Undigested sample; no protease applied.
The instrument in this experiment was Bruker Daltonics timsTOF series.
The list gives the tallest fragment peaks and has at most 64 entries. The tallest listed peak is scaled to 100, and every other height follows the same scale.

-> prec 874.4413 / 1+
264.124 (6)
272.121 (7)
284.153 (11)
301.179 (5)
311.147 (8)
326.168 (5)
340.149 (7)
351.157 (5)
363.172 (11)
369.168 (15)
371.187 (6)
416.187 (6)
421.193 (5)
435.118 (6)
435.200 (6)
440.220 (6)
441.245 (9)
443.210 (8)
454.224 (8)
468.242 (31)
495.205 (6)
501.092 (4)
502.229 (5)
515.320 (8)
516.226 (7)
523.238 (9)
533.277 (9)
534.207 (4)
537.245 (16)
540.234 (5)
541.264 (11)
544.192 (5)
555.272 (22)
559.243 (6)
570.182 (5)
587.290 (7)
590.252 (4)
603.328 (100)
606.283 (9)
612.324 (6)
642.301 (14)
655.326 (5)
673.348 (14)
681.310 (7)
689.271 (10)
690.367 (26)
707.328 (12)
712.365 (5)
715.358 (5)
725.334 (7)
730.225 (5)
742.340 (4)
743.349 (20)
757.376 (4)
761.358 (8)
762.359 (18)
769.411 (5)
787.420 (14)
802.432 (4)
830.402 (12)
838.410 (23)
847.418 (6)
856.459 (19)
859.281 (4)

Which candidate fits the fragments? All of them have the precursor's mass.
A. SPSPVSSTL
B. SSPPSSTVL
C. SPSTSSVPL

Option: A; peptide: SPSPVSSTL. Series b and y, matched ions: 9 for A, 5 for B and 5 for C.

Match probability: 0.99
Peak identities: {"603.328": "y6", "690.367": "y7", "787.420": "y8", "272.121": "b3", "369.168": "b4", "468.242": "b5", "555.272": "b6", "642.301": "b7", "743.349": "b8", "769.411": "y8-H2O", "351.157": "b4-H2O", "725.334": "b8-H2O", "715.358": "a8", "284.153": "internal-SPV", "371.187": "internal-SPVS"}